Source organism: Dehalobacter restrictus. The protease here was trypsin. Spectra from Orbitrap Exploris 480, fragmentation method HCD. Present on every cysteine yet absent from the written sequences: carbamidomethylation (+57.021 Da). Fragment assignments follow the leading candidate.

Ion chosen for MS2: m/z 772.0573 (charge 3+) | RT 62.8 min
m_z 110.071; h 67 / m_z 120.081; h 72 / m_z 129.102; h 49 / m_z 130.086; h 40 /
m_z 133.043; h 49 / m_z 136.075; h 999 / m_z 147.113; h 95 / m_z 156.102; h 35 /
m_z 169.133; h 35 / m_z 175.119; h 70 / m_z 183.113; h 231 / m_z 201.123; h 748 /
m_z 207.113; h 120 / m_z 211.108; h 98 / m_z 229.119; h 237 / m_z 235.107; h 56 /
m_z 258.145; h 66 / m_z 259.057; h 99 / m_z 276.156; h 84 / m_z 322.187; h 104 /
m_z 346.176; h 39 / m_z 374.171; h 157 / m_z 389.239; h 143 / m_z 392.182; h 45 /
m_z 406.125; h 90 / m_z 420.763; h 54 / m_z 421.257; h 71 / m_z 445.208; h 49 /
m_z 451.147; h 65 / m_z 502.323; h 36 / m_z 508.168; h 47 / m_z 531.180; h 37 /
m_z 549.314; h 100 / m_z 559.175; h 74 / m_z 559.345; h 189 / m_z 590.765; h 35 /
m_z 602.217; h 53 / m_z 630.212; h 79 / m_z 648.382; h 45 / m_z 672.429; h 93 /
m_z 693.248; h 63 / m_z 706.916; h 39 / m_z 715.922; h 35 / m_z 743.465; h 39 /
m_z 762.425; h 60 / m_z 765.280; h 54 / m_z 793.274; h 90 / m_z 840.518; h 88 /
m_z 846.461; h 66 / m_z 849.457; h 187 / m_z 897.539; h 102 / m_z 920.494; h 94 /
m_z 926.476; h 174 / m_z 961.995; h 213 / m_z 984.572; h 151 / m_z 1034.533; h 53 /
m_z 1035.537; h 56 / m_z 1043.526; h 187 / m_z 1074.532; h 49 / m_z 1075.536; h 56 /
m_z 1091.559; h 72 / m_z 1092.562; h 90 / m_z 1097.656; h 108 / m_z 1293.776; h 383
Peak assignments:
immonium H	110.071
y1-H2O	129.102
y1-NH3	130.086
immonium C(cam)	133.043
immonium Y	136.075
y1	147.113
a2	201.123
internal YA-CO	207.113
b2-H2O	211.108
b2	229.119
internal YA	235.107
y2-H2O	258.145
y2	276.156
b3-H2O	374.171
y3	389.239
b3	392.182
y8²⁺	420.763
b4-H2O	445.208
y4	502.323
internal CCTH	559.175
y5	559.345
y6	672.429
y14-H2O²⁺	706.916
y14²⁺	715.922
y7	743.465
y8	840.518
y16²⁺	846.461
y9	897.539
y17²⁺	926.476
y18²⁺	961.995
y10	984.572
y19²⁺	1043.526
y11	1097.656
y13	1293.776
Proposed peptide: EVYACCTHPVLSGPAIGILEK
Estimated confidence: near certain, 99%
Mods: only the fixed ones
Formula: C102H164N26O31S2
Calculated mass: 2313.1497 Da
Error: +0.1 ppm
Species: Dehalobacter restrictus
Order not shown by the fragments: E1-V2, C6-T7, P9-V10